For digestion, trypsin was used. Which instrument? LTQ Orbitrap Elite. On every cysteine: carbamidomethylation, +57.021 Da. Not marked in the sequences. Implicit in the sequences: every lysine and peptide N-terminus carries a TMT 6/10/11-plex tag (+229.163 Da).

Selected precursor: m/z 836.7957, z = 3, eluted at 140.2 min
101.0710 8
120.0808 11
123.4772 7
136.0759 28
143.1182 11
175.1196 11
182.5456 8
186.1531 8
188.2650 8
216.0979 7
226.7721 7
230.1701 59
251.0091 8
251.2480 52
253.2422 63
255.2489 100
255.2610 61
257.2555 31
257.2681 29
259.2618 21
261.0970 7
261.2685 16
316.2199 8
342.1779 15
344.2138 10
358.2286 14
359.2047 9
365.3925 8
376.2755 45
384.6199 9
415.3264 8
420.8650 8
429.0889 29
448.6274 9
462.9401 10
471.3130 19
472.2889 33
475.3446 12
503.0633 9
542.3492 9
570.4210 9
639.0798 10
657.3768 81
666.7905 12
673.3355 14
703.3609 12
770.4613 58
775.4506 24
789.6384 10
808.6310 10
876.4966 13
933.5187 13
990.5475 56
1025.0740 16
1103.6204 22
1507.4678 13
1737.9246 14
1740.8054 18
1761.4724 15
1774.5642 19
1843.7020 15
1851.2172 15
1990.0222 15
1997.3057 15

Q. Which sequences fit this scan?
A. AGIAN(+0.98)LYGIAGSTNVTGDQVK
Estimated confidence: 99%

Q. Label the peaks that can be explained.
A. immonium Q 101.0710, immonium Y 136.0759, AGS internal 216.0979, cleaved tag 230.1701, b(2) 358.2286, y(1) 376.2755, b(3) 471.3130, y(2) 475.3446, b(4) 542.3492, b(5) 657.3768, b(6) 770.4613, y(5) 775.4506, y(6) 876.4966, b(7) 933.5187, b(8) 990.5475, b(9) 1103.6204

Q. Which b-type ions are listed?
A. b2, b3, b4, b5, b6, b7, b8 and b9.

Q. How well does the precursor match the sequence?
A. The deviation from the calculated m/z of 836.7952 is +0.6 ppm.

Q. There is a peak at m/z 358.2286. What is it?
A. That's b(2) at m/z 358.2286, in other words the first 2 residues (AG), charge 1+.